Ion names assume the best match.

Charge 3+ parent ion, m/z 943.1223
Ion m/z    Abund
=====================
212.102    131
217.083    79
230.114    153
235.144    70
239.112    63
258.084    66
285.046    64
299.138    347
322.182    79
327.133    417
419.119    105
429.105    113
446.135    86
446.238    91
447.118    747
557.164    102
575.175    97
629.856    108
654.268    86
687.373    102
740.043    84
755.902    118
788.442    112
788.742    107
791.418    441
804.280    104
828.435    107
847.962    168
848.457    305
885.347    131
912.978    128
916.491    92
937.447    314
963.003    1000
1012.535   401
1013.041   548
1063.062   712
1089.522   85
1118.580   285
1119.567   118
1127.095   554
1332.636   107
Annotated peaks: y4 = 446.238, y11^2+ = 629.856, y12^2+ +D = 687.373, y13^2+ +H = 755.902, y14^2+ +A = 791.418, y15^2+ +I = 847.962, y17^2+ +TE = 963.003, y18^2+ +V = 1012.535, y19^2+ +T = 1063.062, y20^2+ +Q = 1127.095, b4 = 447.118, b5 +Q = 575.175, b7 +QT = 804.280, y20-NH3^2+ = 1118.580, b4-H2O = 429.105, b5-H2O = 557.164, b8-H2O = 885.347, a4 = 419.119, prec-NH3^3+ = 937.447, int. TQ-H2O = 212.102, int. DT = 217.083, int. TQ = 230.114, y15^2+ 13C = 848.457, y18^2+ 13C = 1013.041
Match: C[Pyro-carbamidomethyl]SDTQQTVTEIAHDRETLTVLPSSR
Chance of being right: 35%
Lower-ranked matches: none

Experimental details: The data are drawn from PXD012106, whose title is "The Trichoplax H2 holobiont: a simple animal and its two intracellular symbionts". Sample from Trichoplax sp. H2. Conditions of this sample: material: whole animals. Peptides were generated by digestion with trypsin. Which instrument and fragmentation? Q Exactive and HCD.